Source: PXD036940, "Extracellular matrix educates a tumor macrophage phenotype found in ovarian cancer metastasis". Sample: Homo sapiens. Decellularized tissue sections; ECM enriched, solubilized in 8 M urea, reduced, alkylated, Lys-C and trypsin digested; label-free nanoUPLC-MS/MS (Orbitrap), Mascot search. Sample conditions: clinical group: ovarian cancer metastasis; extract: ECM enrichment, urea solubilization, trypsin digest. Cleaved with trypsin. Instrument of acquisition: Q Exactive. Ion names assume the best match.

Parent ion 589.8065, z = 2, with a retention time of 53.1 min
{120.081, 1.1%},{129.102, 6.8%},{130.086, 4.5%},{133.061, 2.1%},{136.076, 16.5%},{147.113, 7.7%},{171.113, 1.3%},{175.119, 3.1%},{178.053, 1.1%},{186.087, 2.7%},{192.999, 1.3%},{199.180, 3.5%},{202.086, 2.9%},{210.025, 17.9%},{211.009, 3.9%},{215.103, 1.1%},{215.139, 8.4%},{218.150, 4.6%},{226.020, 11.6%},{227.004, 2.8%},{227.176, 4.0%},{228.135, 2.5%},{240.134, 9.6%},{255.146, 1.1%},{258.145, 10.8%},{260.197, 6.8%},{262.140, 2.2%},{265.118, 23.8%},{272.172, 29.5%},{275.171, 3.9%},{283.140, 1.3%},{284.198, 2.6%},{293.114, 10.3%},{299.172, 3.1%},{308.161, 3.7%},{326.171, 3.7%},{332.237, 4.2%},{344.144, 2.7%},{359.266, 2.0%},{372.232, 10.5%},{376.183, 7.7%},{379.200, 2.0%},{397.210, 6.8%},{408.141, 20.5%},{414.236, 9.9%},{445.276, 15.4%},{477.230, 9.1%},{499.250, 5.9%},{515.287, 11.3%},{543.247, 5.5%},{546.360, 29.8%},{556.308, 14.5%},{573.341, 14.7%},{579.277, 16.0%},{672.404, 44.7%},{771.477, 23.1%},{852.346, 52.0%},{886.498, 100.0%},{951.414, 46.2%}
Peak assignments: y8 (886.498); y6 (672.404); a2 (265.118); y7 (771.477); b3 (408.141); imm(Y) (136.076); y4 (445.276); y5 (573.341); y5-NH3 (556.308); y2-NH3 (258.145); b2 (293.114); y1 (147.113); y1-H2O (129.102); y1-NH3 (130.086); y2 (275.171); internal-QGL (299.172); internal-EDV (344.144); internal-QG (186.087); internal-VQ (228.135); internal-GL (171.113); internal-DV (215.103)
Candidates:
#1 YEDVVQGLQK, probability 99%
Modified residues: none
Chemical formula: C52H83N13O18
Monoisotopic mass: 1177.5979 Da
Precursor mass error: +0.5 ppm
Share of listed intensity explained: 49%
Backbone bonds with an ion: 7 of 9
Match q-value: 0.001
Taxon: Homo sapiens
Neutral mass: 1177.598 Da